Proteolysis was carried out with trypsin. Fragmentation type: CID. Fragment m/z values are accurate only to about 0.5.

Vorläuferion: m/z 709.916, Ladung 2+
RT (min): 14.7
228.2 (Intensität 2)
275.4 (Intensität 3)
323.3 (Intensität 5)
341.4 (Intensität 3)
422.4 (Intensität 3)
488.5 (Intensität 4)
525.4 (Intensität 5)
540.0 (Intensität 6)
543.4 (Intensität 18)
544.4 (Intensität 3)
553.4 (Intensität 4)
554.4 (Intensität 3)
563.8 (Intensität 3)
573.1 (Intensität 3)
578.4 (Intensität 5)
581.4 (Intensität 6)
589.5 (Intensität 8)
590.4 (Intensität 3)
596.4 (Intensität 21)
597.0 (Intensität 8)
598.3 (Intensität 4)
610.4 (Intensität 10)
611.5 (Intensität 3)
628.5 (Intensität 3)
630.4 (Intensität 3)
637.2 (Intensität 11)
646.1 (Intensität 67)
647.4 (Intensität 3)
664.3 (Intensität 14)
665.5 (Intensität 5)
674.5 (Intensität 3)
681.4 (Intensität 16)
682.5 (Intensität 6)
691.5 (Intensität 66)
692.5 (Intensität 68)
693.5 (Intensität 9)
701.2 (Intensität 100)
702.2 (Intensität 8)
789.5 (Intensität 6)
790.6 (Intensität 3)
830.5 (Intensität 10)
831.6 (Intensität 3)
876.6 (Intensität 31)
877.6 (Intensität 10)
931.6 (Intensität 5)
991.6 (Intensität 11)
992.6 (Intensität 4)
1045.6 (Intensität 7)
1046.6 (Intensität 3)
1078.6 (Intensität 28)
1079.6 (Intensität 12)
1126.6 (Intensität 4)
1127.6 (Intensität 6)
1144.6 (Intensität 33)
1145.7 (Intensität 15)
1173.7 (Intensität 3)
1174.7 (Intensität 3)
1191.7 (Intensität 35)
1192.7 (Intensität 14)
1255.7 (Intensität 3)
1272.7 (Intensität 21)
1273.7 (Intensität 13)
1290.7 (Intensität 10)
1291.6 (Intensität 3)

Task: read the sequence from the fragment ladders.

With m/z 709.916 and charge 2+, the precursor has a neutral mass of 1417.817 Da.

We read the y series from the C-terminus, starting from water plus a proton (19.018):
y2 275.4: +256.4 = tentatively K/Q + K/Q
y4 488.5: +213.1 = perhaps G + R, or N + V (order unknown)
y5 589.5: +101.0 = T
y7 789.5: +200.0 = perhaps A + E, or C + P, or L/I + S, or T + V (order unknown)
y8 876.6: +87.1 = S
y9 991.6: +115.0 = D
y10 1078.6: +87.0 = S
y11 1191.7: +113.1 = L/I
y12 1290.7: +99.0 = V
Between the last y ion and the whole peptide (MH+): 128.1 = K/Q

The b ladder begins at 1.007 (a proton) and is read from the N-terminus:
b2 228.2: +227.2 = perhaps A + R, or K/Q + V, or L/I + N (order unknown)
b3 341.4: +113.2 = L/I
b5 543.4: +202.0 = perhaps A + M, or C + V, or D + S, or T + T (order unknown)
b6 630.4: +87.0 = S
b8 830.5: +200.1 = perhaps A + E, or C + P, or L/I + S, or T + V (order unknown)
b9 931.6: +101.1 = T
b10 1045.6: +114.0 = N
b11 1144.6: +99.0 = V
b12 1272.7: +128.1 = K/Q
The last b ion falls 128.1 short of MH+ minus water, which corresponds to K/Q

Sequence with mass gaps: (K/Q)VLSDS<gap 200.1>TNV(K/Q)(K/Q). L is written for L/I.

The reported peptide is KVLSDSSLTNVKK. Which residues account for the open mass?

200.1 Da is SL, whose residues add up to 200.116.
Its calculated mass is 1417.814 Da, and the precursor gives 1417.817.

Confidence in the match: 0.99
Explained peaks: 228.2 (b2), 275.4 (y2), 323.3 (b3-H2O), 341.4 (b3), 488.5 (y4), 525.4 (b5-H2O), 540.0 (y10++), 543.4 (b5), 544.4 (b5 iso1), 589.5 (y5), 590.4 (y5 iso1), 596.4 (y11++), 630.4 (b6), 646.1 (y12++), 701.2 (prec-H2O++), 789.5 (y7), 790.6 (y7 iso1), 830.5 (b8), 831.6 (b8 iso1), 876.6 (y8), 877.6 (y8 iso1), 931.6 (b9), 991.6 (y9), 992.6 (y9 iso1), 1045.6 (b10), 1046.6 (b10 iso1), 1078.6 (y10), 1079.6 (y10 iso1), 1126.6 (b11-H2O), 1127.6 (b11-NH3), 1144.6 (b11), 1145.7 (b11 iso1), 1173.7 (y11-H2O), 1174.7 (y11-NH3), 1191.7 (y11), 1192.7 (y11 iso1), 1255.7 (b12-NH3), 1272.7 (b12), 1290.7 (y12), 1291.6 (y12 iso1)